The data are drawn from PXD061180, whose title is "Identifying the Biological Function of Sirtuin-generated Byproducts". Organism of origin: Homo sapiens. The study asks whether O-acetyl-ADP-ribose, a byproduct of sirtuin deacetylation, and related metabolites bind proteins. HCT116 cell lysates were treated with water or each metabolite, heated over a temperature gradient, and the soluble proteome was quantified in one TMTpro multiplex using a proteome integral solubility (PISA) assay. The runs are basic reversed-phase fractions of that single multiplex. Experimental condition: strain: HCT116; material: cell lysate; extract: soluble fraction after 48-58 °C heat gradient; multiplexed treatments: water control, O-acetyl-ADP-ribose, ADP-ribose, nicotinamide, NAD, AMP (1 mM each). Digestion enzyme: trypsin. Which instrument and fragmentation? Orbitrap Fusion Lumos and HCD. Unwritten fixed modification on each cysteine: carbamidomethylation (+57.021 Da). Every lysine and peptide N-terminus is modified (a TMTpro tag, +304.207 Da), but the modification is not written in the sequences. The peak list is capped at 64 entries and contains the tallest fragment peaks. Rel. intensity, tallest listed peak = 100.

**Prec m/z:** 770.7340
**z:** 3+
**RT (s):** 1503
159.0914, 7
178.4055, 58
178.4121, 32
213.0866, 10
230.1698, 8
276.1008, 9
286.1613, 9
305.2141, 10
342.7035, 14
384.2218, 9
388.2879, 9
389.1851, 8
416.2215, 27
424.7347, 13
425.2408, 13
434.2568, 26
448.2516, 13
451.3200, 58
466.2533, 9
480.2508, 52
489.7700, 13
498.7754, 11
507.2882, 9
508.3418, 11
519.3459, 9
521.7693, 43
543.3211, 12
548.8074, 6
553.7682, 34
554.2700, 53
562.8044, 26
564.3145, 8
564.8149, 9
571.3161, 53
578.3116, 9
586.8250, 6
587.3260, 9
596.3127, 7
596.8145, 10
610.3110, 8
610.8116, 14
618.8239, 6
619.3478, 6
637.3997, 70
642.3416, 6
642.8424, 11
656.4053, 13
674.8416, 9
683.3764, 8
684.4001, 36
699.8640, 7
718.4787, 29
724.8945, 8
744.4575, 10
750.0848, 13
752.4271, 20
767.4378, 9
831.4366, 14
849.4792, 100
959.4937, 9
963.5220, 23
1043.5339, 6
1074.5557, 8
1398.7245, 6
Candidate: EHIM(+15.99)QM(+15.99)LQNPDWK [almost certain, 99%]
Modified residues: oxidation on M4 and oxidation on M6; Theoretical neutral mass: 2309.1794 Da; Error: +0.4 ppm; Intensity explained: 55%; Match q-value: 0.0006; Protein match: Importin-5 (IPO5, O00410); Residues: 361-373; Precursor neutral mass: 2309.180 Da; Order not shown by the fragments: none
What each peak is:
immonium W	159.0914
internal PD	213.0866
internal M(+15.99)Q	276.1008
b(2) 2+	286.1613
tag ion	305.2141
b(3) 2+	342.7035
internal IM(+15.99)Q	389.1851
b(4) 2+	416.2215
y(4) 2+	425.2408
b(1)	434.2568
y(1)	451.3200
b(5) 2+	480.2508
a(2)	543.3211
b(6) 2+	553.7682
b(2)	571.3161
b(7) 2+	610.3110
y(2)	637.3997
a(3)	656.4053
b(3)	684.4001
y(3)	752.4271
b(4)-CH4SO	767.4378
b(4)	831.4366
y(4)	849.4792
b(5)	959.4937
y(5)	963.5220
y(6)-NH3	1074.5557